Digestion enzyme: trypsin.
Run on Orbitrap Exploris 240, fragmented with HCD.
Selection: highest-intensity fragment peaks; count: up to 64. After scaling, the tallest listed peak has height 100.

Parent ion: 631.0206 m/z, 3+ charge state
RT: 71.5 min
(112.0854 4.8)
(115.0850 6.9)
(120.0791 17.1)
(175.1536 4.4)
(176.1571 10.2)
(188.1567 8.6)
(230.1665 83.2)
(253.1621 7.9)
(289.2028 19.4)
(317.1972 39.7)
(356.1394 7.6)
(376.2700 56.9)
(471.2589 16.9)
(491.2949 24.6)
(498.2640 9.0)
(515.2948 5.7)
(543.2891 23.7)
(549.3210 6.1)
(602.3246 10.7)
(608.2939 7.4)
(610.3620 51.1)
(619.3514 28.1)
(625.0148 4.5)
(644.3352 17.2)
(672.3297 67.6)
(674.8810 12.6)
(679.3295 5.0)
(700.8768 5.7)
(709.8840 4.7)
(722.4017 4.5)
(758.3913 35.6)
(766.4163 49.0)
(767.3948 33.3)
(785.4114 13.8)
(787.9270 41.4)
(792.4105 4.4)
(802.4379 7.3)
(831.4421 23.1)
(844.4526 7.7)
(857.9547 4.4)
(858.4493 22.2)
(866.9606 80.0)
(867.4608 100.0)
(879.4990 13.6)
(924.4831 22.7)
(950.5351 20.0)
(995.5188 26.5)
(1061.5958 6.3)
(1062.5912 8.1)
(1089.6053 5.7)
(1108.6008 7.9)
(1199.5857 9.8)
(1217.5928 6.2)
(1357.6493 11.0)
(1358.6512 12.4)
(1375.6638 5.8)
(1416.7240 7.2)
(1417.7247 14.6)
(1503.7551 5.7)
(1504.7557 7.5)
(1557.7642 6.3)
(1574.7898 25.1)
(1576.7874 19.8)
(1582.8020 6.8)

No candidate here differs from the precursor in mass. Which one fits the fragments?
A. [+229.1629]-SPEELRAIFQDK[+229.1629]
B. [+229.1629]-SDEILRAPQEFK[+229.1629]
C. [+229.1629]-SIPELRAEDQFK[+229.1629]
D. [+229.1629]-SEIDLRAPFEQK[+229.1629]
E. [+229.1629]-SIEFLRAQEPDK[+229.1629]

[+229.1629]-SPEELRAIFQDK[+229.1629], listed as A.

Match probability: 0.99
Assignments:
112.0854  immonium R-NH3
120.0791  immonium F
230.1665  whole tag
289.2028  a1
317.1972  b1
356.1394  int(PEE)
376.2700  y1
471.2589  b6^2
491.2949  y2
498.2640  b7-NH3^2
515.2948  a3
543.2891  b3
602.3246  y3-NH3
610.3620  y8^2
619.3514  y3
625.0148  precursor-H2O^3
644.3352  a4
672.3297  b4
674.8810  y9^2
700.8768  b10^2
758.3913  b11^2
766.4163  y4
767.3948  b5-H2O
785.4114  b5
787.9270  y11^2
879.4990  y5
924.4831  b6-NH3
950.5351  y6
995.5188  b7-NH3
1089.6053  y7-NH3
1108.6008  b8-NH3